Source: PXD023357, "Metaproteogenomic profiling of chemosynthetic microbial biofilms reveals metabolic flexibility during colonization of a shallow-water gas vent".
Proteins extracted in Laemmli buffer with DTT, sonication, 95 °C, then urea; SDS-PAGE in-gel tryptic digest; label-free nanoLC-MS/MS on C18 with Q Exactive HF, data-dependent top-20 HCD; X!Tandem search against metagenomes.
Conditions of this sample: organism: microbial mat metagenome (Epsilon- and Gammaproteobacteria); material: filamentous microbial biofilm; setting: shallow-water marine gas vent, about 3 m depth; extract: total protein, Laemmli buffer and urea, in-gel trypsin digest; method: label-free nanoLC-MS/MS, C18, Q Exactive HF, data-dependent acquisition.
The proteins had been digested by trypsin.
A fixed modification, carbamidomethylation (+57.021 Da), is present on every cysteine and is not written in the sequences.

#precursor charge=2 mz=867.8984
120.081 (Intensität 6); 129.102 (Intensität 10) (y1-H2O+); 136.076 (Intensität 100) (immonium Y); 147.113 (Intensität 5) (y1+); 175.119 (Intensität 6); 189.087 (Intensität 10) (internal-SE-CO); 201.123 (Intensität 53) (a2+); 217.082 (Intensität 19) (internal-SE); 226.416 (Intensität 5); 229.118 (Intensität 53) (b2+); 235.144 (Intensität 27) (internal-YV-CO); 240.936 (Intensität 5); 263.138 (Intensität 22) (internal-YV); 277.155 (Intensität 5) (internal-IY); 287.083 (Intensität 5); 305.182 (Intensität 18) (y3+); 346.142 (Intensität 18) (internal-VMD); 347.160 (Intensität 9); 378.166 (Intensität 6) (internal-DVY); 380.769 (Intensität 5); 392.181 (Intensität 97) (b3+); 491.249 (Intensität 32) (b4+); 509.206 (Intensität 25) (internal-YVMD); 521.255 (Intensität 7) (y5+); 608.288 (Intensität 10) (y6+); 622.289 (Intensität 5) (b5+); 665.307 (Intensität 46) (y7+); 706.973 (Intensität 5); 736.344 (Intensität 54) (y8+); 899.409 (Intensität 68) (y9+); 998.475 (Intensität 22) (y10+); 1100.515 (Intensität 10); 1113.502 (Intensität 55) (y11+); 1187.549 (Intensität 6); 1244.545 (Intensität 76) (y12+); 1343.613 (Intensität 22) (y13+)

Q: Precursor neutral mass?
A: With 1.00728 as the proton mass, (m/z − 1.00728) × 2 = 1733.782 Da.

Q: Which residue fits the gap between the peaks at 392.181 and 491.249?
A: Observed 99.068, residue mass 99.068, matched to valine (V).

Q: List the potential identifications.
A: DIYVMDVYAGSSEASK
Confidence: 0.99

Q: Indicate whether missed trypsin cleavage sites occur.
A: None.

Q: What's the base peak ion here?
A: Ion: immonium Y. m/z: 136.076. Corresponds to the immonium ion of tyrosine.